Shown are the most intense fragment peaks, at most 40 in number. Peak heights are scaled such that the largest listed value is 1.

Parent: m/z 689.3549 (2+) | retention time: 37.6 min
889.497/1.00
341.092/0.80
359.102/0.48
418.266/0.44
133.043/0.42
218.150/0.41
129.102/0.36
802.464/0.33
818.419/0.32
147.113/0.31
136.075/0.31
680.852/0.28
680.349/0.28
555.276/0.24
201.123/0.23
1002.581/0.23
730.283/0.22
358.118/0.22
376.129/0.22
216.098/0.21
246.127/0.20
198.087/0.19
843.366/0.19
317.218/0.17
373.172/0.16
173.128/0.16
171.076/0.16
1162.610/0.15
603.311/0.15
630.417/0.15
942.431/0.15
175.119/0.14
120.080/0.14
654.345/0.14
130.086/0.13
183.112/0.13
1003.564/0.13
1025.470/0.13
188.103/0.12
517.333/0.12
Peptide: QSC[Carbamidomethyl]VTGDLVTVAK
Confidence: 99%
Chemical formula: C57H100N16O21S; Calculated monoisotopic mass: 1376.6970 Da; Intensity explained: 60%; Observed mass: 1376.695 Da; Order not fixed by the main ion series: Q1-S2, V4-T5, G6-D7
Marked peaks:
889.497/1.00 [n/a]
341.092/0.80 [n/a]
359.102/0.48 [b3-NH3]
418.266/0.44 [y4]
133.043/0.42 [imm C(cam)]
218.150/0.41 [y2]
129.102/0.36 [y1-H2O]
802.464/0.33 [y8]
818.419/0.32 [n/a]
147.113/0.31 [y1]
136.075/0.31 [n/a]
680.852/0.28 [precursor-H2O++ M+1]
680.349/0.28 [precursor-H2O++]
555.276/0.24 [n/a]
201.123/0.23 [y2-NH3]
1002.581/0.23 [y10]
730.283/0.22 [b7-H2O]
358.118/0.22 [b3-H2O]
376.129/0.22 [b3]
216.098/0.21 [b2]
246.127/0.20 [n/a]
198.087/0.19 [b2-H2O]
843.366/0.19 [b8-H2O]
317.218/0.17 [y3]
373.172/0.16 [int. VTGD]
173.128/0.16 [n/a]
171.076/0.16 [n/a]
1162.610/0.15 [y11]
603.311/0.15 [n/a]
630.417/0.15 [y6]
942.431/0.15 [b9-H2O]
175.119/0.14 [n/a]
120.080/0.14 [n/a]
654.345/0.14 [n/a]
130.086/0.13 [y1-NH3]
183.112/0.13 [n/a]
1003.564/0.13 [n/a]
1025.470/0.13 [n/a]
188.103/0.12 [a2]
517.333/0.12 [y5]

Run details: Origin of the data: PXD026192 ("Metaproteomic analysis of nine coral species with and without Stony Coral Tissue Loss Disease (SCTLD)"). Sample details: organism: Meandrina meandrites; material: coral nubbin (tissue with skeleton). Peptides were produced with trypsin as the protease. These spectra were measured on Orbitrap Fusion Lumos.